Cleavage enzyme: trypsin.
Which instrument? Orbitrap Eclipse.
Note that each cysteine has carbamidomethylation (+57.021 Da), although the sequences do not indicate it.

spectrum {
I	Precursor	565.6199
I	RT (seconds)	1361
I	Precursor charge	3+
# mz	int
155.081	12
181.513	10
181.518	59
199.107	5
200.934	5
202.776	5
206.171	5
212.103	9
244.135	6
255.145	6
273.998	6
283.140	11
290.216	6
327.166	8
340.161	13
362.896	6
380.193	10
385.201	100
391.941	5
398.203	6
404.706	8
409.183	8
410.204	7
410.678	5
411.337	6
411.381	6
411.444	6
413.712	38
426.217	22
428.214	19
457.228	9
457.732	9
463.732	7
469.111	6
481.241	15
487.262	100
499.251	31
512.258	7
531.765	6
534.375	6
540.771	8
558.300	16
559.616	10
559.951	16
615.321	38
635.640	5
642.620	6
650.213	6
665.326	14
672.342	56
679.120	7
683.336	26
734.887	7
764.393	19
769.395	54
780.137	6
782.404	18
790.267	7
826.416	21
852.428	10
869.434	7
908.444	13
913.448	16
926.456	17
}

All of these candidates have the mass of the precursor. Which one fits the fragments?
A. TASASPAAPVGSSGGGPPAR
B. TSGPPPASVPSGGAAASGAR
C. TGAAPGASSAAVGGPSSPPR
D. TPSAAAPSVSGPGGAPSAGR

D (TPSAAAPSVSGPGGAPSAGR). Matching b and y ions: 0 for A, 0 for B, 1 for C and 18 for D.

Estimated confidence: 99%
Fragment ions:
- internal GP, 155.08
- b2, 199.11
- internal GPG, 212.10
- y5++, 244.14
- internal PGGA, 283.14
- internal PSAA, 327.17
- internal PGGAP, 380.19
- y9++, 385.20
- internal PSAAA, 398.20
- y10-H2O++, 404.71
- b5-H2O, 410.20
- y10++, 413.71
- b5, 428.21
- y11++, 457.23
- y11++ iso1, 457.73
- b6-H2O, 481.24
- y5, 487.26
- b6, 499.25
- y6, 558.30
- precursor-H2O+++, 559.62
- precursor-H2O+++ iso1, 559.95
- y7, 615.32
- b8-H2O, 665.33
- y8, 672.34
- b8, 683.34
- b9-H2O, 764.39
- y9, 769.40
- b9, 782.40
- y10, 826.42
- b10, 869.43
- b11-H2O, 908.44
- y11, 913.45
- b11, 926.46